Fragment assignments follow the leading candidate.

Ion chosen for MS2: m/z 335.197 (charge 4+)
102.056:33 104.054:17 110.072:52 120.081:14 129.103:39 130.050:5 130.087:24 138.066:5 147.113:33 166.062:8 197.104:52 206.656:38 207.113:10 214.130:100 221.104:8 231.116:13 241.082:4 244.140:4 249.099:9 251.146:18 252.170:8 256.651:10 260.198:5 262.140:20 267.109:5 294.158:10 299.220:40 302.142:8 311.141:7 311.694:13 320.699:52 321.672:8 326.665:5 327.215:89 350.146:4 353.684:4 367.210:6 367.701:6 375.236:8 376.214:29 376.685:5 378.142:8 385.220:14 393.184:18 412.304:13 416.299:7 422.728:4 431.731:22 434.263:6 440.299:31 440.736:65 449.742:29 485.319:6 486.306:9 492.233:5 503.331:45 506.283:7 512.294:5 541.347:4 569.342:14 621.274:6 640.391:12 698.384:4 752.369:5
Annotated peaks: 102.056 imm. E | 110.072 imm. H | 129.103 y1-H2O | 130.087 y1-NH3 | 147.113 y1 | 197.104 b2-NH3 | 214.130 b2 | 244.140 SR internal | 249.099 EH-H2O internal | 252.170 y4++ | 260.198 y2 | 267.109 EH internal | 299.220 a3 | 311.694 y5-H2O++ | 320.699 y5++ | 327.215 b3 | 376.214 y6-H2O++ | 385.220 y6++ | 412.304 a4 | 416.299 y3 | 440.299 b4 | 440.736 y7-H2O++ | 449.742 y7++ | 485.319 y4-H2O | 486.306 y4-NH3 | 503.331 y4 | 506.283 y8++ | 541.347 a5 | 569.342 b5 | 640.391 y5 | 698.384 b6
Rank 1: GRLLEEHSRIK (confidence 0.99)
Calculated monoisotopic mass: 1336.7575 Da | Bonds covered: 9 of 10 | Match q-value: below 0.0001 | Protein: Delta-1-pyrroline-5-carboxylate dehydrogenase, mitochondrial (Aldh4a1, Q8CHT0) | Organism: Mus musculus | Residues the ladder does not order: G1-R2

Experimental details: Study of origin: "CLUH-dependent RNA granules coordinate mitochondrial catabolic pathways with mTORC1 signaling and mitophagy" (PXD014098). The specimen is from Mus musculus. Digested with trypsin. Fragmentation was carried out by HCD, with Q Exactive as the instrument.